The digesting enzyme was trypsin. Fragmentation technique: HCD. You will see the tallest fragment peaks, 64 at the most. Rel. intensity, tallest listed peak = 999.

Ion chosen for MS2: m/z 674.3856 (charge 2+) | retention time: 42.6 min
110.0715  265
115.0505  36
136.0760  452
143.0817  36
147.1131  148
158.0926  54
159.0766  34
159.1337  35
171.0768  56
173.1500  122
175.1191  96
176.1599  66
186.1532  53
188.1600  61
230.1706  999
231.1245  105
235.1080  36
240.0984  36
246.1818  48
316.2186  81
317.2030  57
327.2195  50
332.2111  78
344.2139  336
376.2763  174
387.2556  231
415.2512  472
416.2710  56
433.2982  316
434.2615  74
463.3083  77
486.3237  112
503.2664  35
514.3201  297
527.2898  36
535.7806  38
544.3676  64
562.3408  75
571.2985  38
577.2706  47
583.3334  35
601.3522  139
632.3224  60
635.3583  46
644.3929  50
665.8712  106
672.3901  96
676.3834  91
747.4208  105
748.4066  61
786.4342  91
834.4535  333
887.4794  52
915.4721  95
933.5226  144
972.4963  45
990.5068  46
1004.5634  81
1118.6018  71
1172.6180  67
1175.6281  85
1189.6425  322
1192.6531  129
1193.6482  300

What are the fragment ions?
- 376.2763: y1 +K(tmt)
- 433.2982: y2 +G
- 562.3408: y3 +E
- 676.3834: y4 +N
- 747.4208: y5 +A
- 834.4535: y6 +S
- 933.5226: y7 +V
- 1004.5634: y8 +A
- 344.2139: b1 +(tmt)-N
- 415.2512: b2 +A
- 514.3201: b3 +V
- 601.3522: b4 +S
- 672.3901: b5 +A
- 786.4342: b6 +N
- 915.4721: b7 +E
- 972.4963: b8 +G
- 416.2710: y2-17
- 316.2186: a1
- 387.2556: a2
- 486.3237: a3
- 644.3929: a5
- 887.4794: a7
- 665.8712: prec-17^2
- 159.0766: internal-SA
- 230.1706: cleaved tag

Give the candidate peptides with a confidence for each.
(tmt)-NAVSANEGK(tmt)
Confidence in the match: high, 99%
Lower-ranked matches: nothing close

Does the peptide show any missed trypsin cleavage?
There are none.

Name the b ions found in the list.
b1, b2, b3, b4, b5, b6, b7 and b8.